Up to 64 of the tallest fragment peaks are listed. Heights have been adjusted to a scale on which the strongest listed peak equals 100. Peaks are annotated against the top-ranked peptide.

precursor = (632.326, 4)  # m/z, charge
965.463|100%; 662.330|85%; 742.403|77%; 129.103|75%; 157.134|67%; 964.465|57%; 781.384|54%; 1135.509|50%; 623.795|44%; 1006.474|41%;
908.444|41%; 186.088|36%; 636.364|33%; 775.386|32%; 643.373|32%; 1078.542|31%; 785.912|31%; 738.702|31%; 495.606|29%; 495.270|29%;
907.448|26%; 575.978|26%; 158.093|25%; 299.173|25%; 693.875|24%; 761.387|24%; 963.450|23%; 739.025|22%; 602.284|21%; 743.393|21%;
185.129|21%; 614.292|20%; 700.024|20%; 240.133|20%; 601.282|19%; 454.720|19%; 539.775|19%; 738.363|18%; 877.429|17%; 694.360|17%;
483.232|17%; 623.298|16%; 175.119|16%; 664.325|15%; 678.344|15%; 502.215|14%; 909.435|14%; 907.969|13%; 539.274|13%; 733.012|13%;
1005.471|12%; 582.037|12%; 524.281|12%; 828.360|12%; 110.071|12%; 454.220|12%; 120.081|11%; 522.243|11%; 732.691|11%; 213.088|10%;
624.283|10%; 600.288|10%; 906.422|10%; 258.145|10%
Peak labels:
mz,ion
110.071,imm. H
120.081,imm. F
129.103,y1-H2O
157.134,a2
185.129,b2
258.145,y2-H2O
495.270,y12+++
495.606,y12+++ 13C
522.243,b9++
524.281,y13+++
623.298,b16+++
636.364,y10++
693.875,y11++
700.024,y17+++
738.363,y18+++
738.702,y18+++ 13C
742.403,y12++
781.384,y19+++
785.912,y13++
828.360,b7
Call: AIEDHFDKSPDLEEQLRAREK 90%
Mods: none; Elemental formula: C108H172N32O38; Theoretical neutral mass: 2525.2510 Da; Matched intensity: 35%; Protein match: UTP--glucose-1-phosphate uridylyltransferase (SAMN02745219_02181, A0A1M6I1H1); Measured neutral mass: 2525.275 Da

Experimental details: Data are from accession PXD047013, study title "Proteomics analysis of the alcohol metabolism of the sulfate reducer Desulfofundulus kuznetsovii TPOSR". Species sampled: Desulfofundulus sp. TPOSR. Experimental condition: strain: TPOSR (DSM 110707); genome: GCF_011393055.1; material: cells; treatment: methanol (20 mM) as electron donor; time: mid-exponential phase. The digestion used trypsin. For these measurements the instrument was Orbitrap Exploris 480 and fragmentation was done by HCD.